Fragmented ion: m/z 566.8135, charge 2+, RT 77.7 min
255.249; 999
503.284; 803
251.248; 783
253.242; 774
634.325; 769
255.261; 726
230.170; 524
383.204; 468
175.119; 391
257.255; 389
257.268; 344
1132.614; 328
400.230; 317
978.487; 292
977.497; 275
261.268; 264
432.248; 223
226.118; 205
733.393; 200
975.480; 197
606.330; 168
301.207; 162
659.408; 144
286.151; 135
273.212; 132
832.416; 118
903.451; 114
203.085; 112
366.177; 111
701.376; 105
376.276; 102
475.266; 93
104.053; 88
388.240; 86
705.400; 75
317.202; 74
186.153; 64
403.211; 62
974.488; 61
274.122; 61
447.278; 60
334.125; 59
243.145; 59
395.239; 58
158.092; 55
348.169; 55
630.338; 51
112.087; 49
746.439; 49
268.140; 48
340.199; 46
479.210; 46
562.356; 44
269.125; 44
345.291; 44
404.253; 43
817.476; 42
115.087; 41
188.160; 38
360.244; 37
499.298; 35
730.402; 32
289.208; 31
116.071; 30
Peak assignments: 175.119 (y1), 400.230 (y3), 499.298 (y4), 630.338 (y5), 701.376 (y6), 832.416 (y7), 301.207 (b1), 432.248 (b2), 503.284 (b3), 634.325 (b4), 733.393 (b5), 158.092 (y1-NH3), 286.151 (y2-NH3), 383.204 (y3-NH3), 273.212 (a1), 404.253 (a2), 606.330 (a4), 705.400 (a5), 1132.614 (parent), 334.125 (internal MAM), 104.053 (Imm-M), 112.087 (Imm-R-NH3), 230.170 (cleaved tag)
Proposed sequence: (tmt)-AMAMVPQR 0.99
Calculated mass: 1131.6096 Da | Intensity explained: 43% | Precursor neutral mass: 1131.612 Da

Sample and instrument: The sample is from Cyprinodon variegatus. The sample: run type: fraction series; material: liver; sex: male; TMT mix: 5 ethinyl estradiol 100 ng/L pools and 5 solvent control (DMSO) pools; time: 7 days exposure. Digest: trypsin. The experiment used LTQ Orbitrap Elite as its mass spectrometer.